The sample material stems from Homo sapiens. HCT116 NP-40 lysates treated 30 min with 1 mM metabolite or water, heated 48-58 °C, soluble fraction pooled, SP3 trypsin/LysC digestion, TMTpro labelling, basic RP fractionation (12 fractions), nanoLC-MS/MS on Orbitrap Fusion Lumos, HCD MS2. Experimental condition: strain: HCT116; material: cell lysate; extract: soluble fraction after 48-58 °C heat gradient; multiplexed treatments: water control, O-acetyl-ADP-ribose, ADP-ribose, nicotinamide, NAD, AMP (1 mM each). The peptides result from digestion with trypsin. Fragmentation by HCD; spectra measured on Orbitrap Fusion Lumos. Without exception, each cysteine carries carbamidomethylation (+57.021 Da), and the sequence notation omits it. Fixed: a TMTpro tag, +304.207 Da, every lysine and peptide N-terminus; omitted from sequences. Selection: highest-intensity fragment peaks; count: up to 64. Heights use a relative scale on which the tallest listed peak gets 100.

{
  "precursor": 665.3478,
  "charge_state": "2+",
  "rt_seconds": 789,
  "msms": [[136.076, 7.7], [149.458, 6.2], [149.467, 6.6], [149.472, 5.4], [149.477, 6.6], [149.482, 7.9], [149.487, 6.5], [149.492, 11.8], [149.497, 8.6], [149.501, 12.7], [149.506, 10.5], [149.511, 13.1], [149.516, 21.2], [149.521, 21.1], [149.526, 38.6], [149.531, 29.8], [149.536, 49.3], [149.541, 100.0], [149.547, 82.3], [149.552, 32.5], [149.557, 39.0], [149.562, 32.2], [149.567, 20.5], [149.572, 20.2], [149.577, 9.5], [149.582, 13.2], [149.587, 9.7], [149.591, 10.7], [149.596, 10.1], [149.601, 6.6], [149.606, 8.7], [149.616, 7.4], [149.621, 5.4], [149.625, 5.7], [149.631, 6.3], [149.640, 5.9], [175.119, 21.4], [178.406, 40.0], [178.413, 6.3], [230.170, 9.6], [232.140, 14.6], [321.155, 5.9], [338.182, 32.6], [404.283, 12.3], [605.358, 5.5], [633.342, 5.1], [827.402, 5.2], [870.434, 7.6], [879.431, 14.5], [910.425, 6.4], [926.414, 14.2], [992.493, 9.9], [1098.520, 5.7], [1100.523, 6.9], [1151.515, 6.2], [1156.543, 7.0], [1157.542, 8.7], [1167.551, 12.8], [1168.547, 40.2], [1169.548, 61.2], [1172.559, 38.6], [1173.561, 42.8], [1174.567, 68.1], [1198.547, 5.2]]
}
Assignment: VSNCNLYR
Estimated confidence: probable, 90%
PTMs: only the fixed ones; Elemental formula: C50[13C]7H93N15[15N]2O17S; Mass error: -1.6 ppm; Intensity explained: 9%; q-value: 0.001; Protein match: Endoribonuclease Dicer (DICER1, Q9UPY3); Residues whose order the peaks leave open: S2-N3, C4-N5
Fragment ions:
- immonium Y, 136.076
- y1, 175.119
- y2-NH3, 321.155
- y2, 338.182
- b1, 404.283
- b3, 605.358
- b5, 879.431
- y7, 926.414